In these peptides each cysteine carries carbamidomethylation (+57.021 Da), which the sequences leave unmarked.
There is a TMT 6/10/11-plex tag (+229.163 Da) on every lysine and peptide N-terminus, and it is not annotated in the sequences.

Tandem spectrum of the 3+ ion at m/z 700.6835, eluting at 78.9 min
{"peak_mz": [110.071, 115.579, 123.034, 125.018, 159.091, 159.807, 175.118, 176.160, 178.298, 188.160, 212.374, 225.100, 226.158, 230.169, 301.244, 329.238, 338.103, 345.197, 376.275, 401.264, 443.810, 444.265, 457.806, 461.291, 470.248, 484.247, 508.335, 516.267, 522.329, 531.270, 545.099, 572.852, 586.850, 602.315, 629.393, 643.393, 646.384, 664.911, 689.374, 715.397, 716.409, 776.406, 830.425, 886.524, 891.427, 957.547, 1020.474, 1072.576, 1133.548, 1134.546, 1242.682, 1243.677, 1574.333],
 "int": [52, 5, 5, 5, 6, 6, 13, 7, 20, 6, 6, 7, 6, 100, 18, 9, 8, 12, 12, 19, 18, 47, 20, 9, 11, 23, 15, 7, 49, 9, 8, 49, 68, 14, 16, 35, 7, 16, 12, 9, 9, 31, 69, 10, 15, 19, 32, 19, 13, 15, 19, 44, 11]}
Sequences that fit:
1. DWALDHLEDSGAWVTR (confidence 99%)
Chemical formula: C91[13C]4H139N24[15N]O29 | Theoretical neutral mass: 2099.0275 Da | Mass error: +0.6 ppm | Explained intensity: 40% | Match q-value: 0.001 | Source protein: Actin-related protein 5 (Actr5, Q80US4) | Protein's organism: Mus musculus | Neutral mass: 2099.029 Da
Marked peaks: immonium H = 110.071 | immonium W = 159.091 | y1 = 175.118 | intact tag = 230.169 | b1 = 345.197 | b6²⁺ = 484.247 | b2 = 531.270 | b3 = 602.315 | y6 = 689.374 | b4 = 715.397 | y7 = 776.406 | b5 = 830.425 | y8 = 891.427 | y9 = 1020.474 | y10 = 1133.548 | y10 13C = 1134.546

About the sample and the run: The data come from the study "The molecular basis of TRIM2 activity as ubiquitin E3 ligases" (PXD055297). Organisms in this study: Homo sapiens and Mus musculus. Sample conditions: method: TMT isobaric labelling, high pH reversed-phase fractionation, nanoLC-MS/MS DDA; fraction: fraction 10. Cleavage enzyme: trypsin. MS/MS fragmentation: HCD.